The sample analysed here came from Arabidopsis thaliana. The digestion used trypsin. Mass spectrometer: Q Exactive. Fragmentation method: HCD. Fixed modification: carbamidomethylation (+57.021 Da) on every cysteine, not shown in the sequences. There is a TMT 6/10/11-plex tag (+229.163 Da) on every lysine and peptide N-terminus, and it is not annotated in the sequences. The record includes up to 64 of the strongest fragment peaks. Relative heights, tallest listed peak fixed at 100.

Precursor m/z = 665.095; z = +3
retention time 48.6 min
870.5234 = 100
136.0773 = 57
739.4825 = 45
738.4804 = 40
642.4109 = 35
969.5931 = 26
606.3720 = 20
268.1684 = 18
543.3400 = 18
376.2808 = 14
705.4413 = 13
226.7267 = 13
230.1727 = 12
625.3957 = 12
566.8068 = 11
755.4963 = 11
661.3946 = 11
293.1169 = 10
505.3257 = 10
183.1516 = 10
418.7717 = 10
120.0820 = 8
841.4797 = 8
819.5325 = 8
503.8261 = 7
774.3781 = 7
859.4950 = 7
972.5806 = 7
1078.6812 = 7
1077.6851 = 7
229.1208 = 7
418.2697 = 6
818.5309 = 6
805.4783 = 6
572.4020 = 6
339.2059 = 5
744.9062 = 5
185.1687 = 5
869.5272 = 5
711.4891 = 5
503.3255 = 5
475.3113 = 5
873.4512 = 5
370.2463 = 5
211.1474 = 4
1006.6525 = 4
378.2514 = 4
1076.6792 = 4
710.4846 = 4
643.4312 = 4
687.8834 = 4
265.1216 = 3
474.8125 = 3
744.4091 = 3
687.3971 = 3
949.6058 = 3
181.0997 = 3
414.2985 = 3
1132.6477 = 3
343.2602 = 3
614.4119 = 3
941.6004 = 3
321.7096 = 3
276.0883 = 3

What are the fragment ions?
y1 376.2808; y2 505.3257; y3 606.3720; y4 705.4413; y5 818.5309; b5 625.3957; b6 738.4804; b10 1076.6792; a6 710.4846; cleaved tag 230.1727

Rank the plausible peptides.
PLAGGLPIGAVLVTEK
Reliability: 99%